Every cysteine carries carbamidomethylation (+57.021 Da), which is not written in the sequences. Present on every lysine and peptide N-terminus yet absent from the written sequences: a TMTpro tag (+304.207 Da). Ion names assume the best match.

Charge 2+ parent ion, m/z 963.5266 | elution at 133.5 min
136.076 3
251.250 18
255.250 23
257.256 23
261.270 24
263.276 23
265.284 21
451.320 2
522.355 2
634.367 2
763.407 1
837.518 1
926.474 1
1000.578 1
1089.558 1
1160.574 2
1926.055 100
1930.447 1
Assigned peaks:
- 451.320: y1 +K
- 522.355: y2 +A
- 837.518: y5 +AML
- 1000.578: y6 +Y
- 634.367: b3 +SEI
- 763.407: b4 +E
- 926.474: b5 +Y
- 1089.558: b6 +Y
- 1160.574: b7 +A
- 1926.055: precursor
- 136.076: imm. Y
Match: SEIEYYAMLAK
Assignment confidence: strong, 90%
Elemental formula: C76[13C]14H142N14[15N]4O25S
Calculated mass: 1925.0465 Da
Mass error: -4.1 ppm
Matched intensity: 47%
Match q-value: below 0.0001
Observed mass: 1925.039 Da

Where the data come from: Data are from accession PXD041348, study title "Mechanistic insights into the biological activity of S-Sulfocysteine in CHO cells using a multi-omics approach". The analysed material came from Cricetulus griseus. Conditions of this sample: run type: fraction series; strain: CHO-K1 GS; material: cells; extract: tryptic peptides, high pH reversed-phase fraction; fraction: fraction 3. Digest: trypsin. The measurements were made on timsTOF Pro.